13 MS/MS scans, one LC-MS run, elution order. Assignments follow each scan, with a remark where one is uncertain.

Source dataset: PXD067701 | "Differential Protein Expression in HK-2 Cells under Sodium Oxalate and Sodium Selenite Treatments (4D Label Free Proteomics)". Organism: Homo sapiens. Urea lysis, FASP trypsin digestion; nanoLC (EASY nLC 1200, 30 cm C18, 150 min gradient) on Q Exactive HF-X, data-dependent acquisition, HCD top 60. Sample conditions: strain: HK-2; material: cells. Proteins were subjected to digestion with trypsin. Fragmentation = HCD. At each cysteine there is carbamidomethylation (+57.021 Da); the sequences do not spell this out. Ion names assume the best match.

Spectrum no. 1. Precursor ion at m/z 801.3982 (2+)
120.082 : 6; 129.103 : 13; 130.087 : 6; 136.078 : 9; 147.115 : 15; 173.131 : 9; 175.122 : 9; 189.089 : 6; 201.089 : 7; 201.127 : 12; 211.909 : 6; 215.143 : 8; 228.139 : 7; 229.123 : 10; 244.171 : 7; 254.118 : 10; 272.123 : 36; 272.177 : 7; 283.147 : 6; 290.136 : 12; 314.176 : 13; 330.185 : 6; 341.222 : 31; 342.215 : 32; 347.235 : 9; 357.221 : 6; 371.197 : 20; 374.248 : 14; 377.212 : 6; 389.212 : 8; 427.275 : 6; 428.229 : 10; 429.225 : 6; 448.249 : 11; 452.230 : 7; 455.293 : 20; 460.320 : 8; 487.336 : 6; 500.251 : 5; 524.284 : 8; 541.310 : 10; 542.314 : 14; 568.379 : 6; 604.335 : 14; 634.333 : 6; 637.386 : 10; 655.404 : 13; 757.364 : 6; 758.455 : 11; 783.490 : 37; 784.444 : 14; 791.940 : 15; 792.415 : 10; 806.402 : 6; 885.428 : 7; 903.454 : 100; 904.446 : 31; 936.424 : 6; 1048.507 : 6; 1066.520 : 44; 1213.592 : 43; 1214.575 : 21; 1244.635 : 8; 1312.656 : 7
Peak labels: -
First choice: no peptide assigned
Neutral mass: 1600.782 Da

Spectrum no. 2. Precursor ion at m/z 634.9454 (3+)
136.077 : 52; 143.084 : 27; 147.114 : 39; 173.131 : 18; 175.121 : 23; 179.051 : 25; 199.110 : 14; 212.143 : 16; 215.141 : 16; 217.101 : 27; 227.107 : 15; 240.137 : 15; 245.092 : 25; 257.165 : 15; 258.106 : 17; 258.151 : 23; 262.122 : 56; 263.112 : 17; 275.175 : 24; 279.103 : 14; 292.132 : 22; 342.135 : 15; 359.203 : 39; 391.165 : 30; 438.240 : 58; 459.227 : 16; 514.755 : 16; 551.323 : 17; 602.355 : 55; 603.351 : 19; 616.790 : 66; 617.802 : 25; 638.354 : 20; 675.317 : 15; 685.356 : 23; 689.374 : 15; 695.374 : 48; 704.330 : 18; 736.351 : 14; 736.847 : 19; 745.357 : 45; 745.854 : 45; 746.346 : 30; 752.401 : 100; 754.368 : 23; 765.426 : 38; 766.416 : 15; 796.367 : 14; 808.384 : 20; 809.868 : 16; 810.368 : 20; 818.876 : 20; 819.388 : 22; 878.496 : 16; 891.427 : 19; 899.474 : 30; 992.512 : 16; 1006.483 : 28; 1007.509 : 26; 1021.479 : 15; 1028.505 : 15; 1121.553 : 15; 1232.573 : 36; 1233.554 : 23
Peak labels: -
First choice: none found
Neutral mass: 1901.814 Da

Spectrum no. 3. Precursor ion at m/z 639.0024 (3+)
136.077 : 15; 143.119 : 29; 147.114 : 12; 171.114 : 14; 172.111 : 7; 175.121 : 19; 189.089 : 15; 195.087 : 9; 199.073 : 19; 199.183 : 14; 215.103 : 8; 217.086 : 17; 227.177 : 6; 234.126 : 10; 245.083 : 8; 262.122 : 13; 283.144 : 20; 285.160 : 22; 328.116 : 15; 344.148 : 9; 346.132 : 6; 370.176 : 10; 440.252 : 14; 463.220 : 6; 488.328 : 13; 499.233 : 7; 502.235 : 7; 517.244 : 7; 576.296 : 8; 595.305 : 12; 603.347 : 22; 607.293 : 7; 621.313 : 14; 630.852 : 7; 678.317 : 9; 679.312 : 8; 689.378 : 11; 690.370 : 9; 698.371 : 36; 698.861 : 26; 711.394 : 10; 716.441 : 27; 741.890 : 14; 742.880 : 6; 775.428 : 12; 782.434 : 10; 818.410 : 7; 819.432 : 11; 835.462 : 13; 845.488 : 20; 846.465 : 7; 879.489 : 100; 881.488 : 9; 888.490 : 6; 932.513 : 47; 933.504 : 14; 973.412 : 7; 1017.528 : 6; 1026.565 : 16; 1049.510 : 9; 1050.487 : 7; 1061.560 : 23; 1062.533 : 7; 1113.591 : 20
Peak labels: -
First choice: unassigned
Neutral mass: 1913.985 Da

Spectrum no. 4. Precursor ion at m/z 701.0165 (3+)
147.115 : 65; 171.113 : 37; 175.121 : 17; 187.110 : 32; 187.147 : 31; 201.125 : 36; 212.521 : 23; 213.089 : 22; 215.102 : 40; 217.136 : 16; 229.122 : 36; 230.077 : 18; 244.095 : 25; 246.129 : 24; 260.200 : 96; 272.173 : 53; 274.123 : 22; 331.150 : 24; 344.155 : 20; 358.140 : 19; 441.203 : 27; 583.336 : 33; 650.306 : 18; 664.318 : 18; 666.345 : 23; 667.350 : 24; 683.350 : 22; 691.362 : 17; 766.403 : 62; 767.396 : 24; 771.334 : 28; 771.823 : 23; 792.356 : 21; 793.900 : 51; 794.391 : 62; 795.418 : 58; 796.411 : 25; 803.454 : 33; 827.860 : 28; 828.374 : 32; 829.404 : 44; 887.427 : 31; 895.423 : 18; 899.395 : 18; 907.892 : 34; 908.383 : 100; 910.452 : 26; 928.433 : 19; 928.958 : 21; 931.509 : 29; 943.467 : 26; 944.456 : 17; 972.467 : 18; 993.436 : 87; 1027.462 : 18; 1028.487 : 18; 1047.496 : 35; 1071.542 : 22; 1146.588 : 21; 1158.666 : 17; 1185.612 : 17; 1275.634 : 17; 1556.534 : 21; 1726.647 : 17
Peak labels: -
First choice: unassigned
Neutral mass: 2100.028 Da

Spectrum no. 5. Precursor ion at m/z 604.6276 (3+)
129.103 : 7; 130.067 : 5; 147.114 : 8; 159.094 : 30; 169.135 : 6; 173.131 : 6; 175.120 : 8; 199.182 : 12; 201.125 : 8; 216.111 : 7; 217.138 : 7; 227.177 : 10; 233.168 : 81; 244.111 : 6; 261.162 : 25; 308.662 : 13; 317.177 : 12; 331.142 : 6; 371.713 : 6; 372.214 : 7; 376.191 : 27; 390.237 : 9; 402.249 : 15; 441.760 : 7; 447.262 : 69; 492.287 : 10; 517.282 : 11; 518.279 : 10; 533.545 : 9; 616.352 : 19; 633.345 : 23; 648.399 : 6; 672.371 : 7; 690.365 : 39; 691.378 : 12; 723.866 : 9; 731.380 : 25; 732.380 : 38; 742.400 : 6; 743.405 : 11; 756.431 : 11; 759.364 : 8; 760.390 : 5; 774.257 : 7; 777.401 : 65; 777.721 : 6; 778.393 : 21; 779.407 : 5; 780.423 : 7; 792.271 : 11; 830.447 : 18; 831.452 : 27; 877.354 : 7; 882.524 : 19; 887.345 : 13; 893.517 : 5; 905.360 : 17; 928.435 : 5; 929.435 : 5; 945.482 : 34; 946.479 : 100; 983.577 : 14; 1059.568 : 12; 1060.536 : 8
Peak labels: -
First choice: unidentified
Neutral mass: 1810.861 Da

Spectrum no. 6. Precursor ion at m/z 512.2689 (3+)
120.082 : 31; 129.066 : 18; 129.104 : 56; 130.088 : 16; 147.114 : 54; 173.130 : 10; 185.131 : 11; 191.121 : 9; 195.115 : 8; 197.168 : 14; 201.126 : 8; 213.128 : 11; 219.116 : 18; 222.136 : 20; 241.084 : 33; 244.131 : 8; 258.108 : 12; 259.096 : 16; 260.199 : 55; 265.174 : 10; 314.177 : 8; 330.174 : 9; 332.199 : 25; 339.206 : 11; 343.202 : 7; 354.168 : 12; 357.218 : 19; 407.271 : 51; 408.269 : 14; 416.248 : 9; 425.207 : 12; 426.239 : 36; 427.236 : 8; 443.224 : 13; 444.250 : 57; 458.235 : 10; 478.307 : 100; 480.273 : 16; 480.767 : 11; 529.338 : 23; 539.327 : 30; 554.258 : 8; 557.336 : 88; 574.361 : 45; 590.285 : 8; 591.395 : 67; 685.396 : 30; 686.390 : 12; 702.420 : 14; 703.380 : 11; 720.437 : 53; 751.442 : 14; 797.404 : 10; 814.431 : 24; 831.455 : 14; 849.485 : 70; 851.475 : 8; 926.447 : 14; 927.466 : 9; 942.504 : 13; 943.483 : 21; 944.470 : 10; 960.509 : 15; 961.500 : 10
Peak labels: -
First choice: no peptide assigned
Neutral mass: 1533.785 Da

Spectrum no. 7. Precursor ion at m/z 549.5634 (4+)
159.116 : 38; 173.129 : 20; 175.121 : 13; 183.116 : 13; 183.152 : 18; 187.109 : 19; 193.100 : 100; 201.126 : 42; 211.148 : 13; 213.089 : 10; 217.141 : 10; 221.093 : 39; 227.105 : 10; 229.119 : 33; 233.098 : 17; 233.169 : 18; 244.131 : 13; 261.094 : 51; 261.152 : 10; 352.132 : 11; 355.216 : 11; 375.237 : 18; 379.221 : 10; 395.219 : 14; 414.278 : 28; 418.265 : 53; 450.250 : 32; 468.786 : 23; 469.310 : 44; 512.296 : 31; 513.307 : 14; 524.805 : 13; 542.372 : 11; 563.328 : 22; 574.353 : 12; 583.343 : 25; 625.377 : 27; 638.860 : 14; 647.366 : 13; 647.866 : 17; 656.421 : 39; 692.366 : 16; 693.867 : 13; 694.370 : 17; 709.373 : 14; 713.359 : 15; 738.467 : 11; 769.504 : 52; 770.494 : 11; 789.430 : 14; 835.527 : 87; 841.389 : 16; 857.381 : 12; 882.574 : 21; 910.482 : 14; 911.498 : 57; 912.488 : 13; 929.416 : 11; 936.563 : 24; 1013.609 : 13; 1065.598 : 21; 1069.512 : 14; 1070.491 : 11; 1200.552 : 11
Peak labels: -
First choice: no reliable match
Neutral mass: 2194.224 Da

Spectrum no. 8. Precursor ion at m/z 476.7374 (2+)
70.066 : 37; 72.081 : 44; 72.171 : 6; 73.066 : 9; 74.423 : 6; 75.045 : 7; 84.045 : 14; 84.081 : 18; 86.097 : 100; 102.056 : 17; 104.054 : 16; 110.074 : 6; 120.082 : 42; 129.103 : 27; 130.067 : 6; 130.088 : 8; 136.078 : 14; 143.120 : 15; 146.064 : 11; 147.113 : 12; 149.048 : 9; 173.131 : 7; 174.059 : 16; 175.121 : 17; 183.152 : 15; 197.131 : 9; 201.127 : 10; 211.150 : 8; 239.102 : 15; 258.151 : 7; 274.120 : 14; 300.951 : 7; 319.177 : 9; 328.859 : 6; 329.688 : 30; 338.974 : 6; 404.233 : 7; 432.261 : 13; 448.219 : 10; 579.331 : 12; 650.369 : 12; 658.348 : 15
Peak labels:
mz,ion
175.121,y1 +R
319.177,y3 +GS
432.261,y4 +L
579.331,y5 +F
650.369,y6 +A
174.059,b1 +[+42.0106]-M
146.064,a1
84.045,imm. E-H2O
86.097,imm. L/I
102.056,imm. E
104.054,imm. M
120.082,imm. F
First choice: [+42.0106]-MEAFLGSR, good, 90%
Error: +12.4 ppm
Explained intensity: 42%
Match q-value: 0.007
Protein: Proteasome subunit beta type-4 (PSMB4, P28070)
Neutral mass: 951.460 Da

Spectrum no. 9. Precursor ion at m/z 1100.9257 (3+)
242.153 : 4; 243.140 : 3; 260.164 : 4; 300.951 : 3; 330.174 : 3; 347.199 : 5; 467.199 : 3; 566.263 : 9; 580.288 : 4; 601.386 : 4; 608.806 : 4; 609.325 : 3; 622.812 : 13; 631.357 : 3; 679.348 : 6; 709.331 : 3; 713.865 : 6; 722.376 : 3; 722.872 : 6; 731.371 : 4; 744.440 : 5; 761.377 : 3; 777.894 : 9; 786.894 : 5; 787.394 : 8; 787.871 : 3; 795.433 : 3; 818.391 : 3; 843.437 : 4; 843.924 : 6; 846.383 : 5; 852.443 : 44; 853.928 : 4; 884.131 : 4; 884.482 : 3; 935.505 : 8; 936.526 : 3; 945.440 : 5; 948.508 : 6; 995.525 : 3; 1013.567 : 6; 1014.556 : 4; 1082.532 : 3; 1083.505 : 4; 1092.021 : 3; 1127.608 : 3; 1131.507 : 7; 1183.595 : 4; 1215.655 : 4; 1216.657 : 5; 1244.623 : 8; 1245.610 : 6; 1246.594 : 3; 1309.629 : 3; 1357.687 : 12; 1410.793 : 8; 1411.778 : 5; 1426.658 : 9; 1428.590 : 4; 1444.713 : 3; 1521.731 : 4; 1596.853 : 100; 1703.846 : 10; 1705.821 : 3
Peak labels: -
First choice: unidentified
Neutral mass: 3299.755 Da

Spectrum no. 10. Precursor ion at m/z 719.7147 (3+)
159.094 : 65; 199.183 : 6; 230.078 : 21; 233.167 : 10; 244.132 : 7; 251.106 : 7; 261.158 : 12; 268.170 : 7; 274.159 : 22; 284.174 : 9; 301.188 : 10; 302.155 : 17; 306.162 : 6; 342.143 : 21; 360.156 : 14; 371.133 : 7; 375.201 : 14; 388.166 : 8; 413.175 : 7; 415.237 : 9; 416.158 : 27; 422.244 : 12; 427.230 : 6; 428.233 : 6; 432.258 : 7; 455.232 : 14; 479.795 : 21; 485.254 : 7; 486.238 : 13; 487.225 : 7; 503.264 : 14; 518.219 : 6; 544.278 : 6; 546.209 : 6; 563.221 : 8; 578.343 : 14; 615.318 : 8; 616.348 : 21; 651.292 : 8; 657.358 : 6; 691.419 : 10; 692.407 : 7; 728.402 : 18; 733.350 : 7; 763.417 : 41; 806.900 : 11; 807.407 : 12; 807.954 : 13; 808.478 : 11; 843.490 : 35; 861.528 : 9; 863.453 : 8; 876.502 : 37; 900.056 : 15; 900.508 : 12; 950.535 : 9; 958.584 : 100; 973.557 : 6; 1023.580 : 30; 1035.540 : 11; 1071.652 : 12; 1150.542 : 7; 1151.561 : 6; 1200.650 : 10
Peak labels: -
First choice: no peptide assigned
Neutral mass: 2156.122 Da

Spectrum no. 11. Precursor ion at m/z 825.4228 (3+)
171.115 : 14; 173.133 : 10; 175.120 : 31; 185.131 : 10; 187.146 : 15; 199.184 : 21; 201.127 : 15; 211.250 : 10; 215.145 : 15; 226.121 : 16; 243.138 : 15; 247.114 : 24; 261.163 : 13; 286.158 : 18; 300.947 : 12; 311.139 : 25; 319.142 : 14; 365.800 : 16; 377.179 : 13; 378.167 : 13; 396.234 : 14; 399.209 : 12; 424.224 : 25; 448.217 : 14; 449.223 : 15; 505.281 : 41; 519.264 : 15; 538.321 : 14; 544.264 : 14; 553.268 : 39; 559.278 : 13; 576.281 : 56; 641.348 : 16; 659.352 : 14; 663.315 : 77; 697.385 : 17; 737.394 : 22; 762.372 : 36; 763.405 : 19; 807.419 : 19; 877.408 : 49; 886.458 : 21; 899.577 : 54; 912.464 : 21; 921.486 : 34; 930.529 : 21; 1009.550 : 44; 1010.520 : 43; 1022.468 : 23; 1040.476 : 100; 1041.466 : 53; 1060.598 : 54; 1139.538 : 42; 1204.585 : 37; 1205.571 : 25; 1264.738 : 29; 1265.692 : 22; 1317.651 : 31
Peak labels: -
First choice: unidentified
Neutral mass: 2473.247 Da

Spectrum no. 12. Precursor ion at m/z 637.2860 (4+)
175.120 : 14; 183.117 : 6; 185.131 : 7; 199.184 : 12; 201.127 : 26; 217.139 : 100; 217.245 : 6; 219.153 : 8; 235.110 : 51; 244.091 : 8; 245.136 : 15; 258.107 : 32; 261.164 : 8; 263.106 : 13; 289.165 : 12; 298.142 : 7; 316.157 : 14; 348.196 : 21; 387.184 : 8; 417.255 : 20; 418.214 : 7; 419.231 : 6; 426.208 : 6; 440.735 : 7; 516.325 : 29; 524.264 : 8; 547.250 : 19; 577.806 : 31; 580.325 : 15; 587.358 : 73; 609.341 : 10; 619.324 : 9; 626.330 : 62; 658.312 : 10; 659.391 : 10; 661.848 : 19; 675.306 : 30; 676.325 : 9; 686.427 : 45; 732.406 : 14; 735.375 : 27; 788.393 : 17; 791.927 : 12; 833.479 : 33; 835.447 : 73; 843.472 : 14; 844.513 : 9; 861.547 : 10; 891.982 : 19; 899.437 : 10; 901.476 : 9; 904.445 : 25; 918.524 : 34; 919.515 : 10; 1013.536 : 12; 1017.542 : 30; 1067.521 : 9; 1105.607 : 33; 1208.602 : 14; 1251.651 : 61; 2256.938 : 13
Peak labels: -
First choice: no reliable match
Neutral mass: 2545.115 Da

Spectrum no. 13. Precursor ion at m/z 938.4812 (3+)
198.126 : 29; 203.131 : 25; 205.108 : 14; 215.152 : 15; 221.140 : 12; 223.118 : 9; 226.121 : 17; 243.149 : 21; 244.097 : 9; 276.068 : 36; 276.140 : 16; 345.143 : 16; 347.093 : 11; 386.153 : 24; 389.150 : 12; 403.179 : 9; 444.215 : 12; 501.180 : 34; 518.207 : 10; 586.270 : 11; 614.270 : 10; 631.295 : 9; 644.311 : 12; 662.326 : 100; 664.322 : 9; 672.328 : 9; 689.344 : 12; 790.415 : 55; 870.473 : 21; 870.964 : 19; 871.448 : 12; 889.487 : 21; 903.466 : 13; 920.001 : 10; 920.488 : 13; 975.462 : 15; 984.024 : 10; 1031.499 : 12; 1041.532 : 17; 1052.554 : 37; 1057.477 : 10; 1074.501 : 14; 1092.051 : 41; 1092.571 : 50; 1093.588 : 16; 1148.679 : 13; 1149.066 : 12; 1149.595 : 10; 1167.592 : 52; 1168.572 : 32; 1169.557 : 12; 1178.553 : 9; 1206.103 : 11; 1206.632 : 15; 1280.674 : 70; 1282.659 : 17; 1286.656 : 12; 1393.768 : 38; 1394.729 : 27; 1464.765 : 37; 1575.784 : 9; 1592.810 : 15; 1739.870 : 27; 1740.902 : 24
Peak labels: -
First choice: no reliable match
Neutral mass: 2812.422 Da